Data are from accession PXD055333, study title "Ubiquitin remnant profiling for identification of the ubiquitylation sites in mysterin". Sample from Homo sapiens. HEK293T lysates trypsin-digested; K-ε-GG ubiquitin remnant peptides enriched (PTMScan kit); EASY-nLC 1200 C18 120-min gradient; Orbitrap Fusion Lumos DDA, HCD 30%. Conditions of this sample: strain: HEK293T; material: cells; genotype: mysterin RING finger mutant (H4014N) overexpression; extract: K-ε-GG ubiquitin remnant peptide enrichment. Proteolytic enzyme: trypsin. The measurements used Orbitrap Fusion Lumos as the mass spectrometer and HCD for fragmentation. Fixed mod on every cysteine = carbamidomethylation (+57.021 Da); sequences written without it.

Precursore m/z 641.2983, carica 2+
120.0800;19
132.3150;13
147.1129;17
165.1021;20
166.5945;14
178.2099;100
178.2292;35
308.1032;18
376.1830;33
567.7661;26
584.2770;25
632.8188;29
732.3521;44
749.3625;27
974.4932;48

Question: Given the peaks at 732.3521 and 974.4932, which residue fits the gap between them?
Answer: A gap of 242.1411 fits lysine (K) with a diglycine remnant of ubiquitin, residue mass 242.1379.

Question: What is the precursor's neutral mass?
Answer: Taking the proton mass 1.00728 off the m/z and then multiplying by 2 gives 1280.582 Da.

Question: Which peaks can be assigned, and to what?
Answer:
* 147.1129 = y1 +K
* 376.1830 = y3 +ND
* 732.3521 = y6 +ENI
* 974.4932 = y7 +K[+114.0429]
* 567.7661 = y8^2 +C
* 308.1032 = b2 +FC
* 120.0800 = imm F

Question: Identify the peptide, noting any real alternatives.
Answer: FCK[+114.0429]ENINDK (99%)